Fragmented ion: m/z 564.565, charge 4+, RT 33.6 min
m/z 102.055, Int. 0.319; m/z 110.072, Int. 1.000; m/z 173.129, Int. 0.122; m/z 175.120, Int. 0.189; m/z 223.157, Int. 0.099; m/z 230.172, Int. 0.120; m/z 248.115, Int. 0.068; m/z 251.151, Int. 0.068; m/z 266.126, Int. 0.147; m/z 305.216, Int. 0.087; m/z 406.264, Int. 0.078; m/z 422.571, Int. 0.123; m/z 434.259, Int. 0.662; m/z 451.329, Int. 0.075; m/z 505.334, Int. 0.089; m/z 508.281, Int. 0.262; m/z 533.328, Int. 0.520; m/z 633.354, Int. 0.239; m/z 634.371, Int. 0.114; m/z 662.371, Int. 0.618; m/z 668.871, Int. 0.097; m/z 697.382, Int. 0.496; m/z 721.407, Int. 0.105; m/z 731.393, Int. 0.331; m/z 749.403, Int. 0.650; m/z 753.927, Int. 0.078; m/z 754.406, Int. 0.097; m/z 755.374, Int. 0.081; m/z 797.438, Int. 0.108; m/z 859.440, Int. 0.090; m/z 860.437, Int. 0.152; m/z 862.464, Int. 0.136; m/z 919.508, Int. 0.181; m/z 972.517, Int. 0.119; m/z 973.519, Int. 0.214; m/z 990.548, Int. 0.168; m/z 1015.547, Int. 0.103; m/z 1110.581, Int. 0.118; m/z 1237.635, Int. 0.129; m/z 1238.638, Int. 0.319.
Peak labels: 1110.581: y6, 1238.638: y7, 797.438: y10²⁺, 434.259: b1, 533.328: b2, 662.371: b3, 406.264: a1, 505.334: a2, 634.371: a3, 102.055: Imm-E, 305.216: tag ion
Putative peptide: (tmtpro)-EVEELLQEIQC(cam)EK(tmtpro)
ID confidence: good
Modified residues: a TMTpro tag on the N-terminus, carbamidomethylation on C11 and a TMTpro tag on K13
Chemical formula: C85[13C]14H165N19[15N]4O33S
Calculated mass: 2254.2012 Da
Cleavages seen: 5 of 12
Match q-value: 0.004
Measured neutral mass: 2254.231 Da
Order not fixed by the main ion series: E4-L6, E8-K13

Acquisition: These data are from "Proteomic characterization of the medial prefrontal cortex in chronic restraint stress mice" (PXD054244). The sample was taken from Mus musculus. Protease: trypsin. Data acquired on Orbitrap Fusion Lumos.